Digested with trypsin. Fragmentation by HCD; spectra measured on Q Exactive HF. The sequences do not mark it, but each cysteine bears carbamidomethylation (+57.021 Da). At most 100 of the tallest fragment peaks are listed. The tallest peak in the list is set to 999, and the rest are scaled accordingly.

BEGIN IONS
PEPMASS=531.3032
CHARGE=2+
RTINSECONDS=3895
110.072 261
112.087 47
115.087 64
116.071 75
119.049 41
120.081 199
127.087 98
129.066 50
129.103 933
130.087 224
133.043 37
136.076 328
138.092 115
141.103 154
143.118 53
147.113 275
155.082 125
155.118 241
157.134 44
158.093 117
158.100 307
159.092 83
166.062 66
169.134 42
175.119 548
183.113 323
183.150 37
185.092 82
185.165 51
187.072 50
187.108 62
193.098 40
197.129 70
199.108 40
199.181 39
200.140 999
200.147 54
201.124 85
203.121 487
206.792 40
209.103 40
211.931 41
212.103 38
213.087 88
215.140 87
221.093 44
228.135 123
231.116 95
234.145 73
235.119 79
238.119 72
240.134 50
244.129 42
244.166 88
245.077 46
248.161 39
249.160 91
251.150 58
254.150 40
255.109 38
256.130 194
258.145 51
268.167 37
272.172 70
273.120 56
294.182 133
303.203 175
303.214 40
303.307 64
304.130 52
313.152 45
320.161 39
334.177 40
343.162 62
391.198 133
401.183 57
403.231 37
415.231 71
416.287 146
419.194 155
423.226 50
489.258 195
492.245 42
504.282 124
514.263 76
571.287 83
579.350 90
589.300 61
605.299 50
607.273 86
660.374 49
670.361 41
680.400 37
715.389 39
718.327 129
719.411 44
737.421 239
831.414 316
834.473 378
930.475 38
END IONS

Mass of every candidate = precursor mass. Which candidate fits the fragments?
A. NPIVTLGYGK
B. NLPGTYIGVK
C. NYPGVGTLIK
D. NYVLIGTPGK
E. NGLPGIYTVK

Candidate B.

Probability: 99%
Assignments:
ion	m/z
y1	147.113
y3	303.203
y4	416.287
y5	579.350
y6	680.400
y7	737.421
y8	834.473
b2	228.135
y1-H2O	129.103
y1-NH3	130.087
y7-H2O	719.411
a2	200.140
PGT-H2O internal	238.119
PGT internal	256.130
LPG internal	268.167
YIG internal	334.177
PGTY internal	419.194
PGTYIG internal	589.300
imm. Y	136.076